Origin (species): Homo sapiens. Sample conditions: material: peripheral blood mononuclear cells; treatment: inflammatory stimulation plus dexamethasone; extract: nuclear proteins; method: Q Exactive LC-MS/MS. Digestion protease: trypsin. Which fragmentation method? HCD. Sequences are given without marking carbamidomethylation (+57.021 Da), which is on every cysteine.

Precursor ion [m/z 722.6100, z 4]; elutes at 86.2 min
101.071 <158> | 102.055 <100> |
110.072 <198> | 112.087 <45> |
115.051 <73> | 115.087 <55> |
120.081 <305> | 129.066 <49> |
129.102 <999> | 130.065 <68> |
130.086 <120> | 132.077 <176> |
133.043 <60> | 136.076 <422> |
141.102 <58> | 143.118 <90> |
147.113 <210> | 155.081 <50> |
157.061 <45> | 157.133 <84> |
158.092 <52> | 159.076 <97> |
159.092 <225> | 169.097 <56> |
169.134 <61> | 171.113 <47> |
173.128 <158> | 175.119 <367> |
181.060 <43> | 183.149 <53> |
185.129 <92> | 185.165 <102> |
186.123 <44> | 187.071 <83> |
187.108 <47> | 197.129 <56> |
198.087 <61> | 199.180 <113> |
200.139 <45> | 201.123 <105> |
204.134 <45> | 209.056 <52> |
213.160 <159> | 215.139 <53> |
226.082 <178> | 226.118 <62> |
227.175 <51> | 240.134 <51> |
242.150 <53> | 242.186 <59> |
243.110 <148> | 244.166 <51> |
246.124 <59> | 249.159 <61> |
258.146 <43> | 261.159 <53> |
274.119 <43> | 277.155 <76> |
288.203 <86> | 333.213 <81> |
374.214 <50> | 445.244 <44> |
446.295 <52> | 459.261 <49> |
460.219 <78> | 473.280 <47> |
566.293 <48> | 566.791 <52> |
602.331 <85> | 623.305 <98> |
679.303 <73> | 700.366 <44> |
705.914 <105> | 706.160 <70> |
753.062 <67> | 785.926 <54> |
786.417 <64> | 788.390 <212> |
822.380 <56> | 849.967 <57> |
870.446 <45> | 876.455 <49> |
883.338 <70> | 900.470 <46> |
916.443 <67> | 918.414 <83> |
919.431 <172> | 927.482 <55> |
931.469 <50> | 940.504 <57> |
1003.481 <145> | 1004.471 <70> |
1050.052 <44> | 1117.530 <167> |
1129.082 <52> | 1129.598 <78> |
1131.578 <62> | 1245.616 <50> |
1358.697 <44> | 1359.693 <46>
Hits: {"NQN(deam)SWGTGEDVKVILKNSQGEEVAQR": "fairly confident"}
PTMs: deamidation on N3
Mass error: +0.0 ppm
Intensity explained: 27%
From protein: Lamin-B1 (LMNB1, P20700)
Organism: Homo sapiens
Peak identities: 101.071 -> immonium Q | 102.055 -> immonium E | 112.087 -> immonium R-NH3 | 158.092 -> y1-NH3 | 159.092 -> immonium W | 175.119 -> y1 | 226.082 -> b2-NH3 | 243.110 -> b2 | 374.214 -> y3 | 473.280 -> y4 | 602.331 -> y5 | 623.305 -> y11(2+) | 700.366 -> y19(3+) | 753.062 -> y21(3+) | 785.926 -> y14(2+) | 788.390 -> y7 | 849.967 -> y15(2+) | 916.443 -> y8 | 1003.481 -> y9 | 1050.052 -> y19(2+) | 1117.530 -> y10 | 1129.082 -> y21(2+) | 1245.616 -> y11 | 1358.697 -> y12 | 1359.693 -> y12 iso1